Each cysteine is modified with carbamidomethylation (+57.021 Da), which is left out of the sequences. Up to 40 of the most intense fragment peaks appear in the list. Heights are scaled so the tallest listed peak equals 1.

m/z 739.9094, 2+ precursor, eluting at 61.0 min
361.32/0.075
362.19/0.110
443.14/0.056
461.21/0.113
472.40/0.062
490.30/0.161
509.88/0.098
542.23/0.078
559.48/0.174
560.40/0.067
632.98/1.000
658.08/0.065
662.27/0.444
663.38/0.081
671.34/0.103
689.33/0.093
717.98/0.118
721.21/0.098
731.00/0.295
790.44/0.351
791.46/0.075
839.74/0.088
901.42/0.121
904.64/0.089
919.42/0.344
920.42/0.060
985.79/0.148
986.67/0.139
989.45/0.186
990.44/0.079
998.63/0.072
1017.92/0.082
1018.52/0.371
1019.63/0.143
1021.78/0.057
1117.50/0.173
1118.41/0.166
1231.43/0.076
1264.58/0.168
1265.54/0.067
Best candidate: TIFVVEKGDEITK
Assignment confidence: confident, 99%
Error: +1.0 ppm
Matched intensity: 79%
Cleavages seen: 8 of 12
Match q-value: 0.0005
Source protein: Eukaryotic translation initiation factor 3 subunit C (NIP1, P32497)
Position in protein: 774-786
Fragment assignments:
| m/z | ion |
|---|---|
| 361.32 | y3 |
| 490.30 | y4 |
| 662.27 | y6 |
| 790.44 | y7 |
| 919.42 | y8 |
| 1018.52 | y9 |
| 509.88 | y9^2 |
| 1117.50 | y10 |
| 559.48 | y10^2 |
| 1264.58 | y11 |
| 632.98 | y11^2 |
| 362.19 | b3 |
| 461.21 | b4 |
| 689.33 | b6 |
| 989.45 | b9 |
| 901.42 | y8-H2O |
| 443.14 | b4-H2O |
| 542.23 | b5-H2O |
| 671.34 | b6-H2O |
| 731.00 | precursor-H2O^2 |
| 663.38 | y6 isotope |
| 791.46 | y7 isotope |
| 920.42 | y8 isotope |
| 990.44 | b9 isotope |
| 1019.63 | y9 isotope |
| 1265.54 | y11 isotope |

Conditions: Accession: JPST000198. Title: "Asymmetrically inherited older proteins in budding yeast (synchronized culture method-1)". organism=Saccharomyces cerevisiae. Sample conditions: material: daughter cells; treatment: alpha-factor synchronization; time: one cell cycle after G1 release; fraction: fraction 5. Proteolysis: trypsin. Which instrument? LTQ Orbitrap. Fragment masses are of low resolution, good to about 0.5 m/z.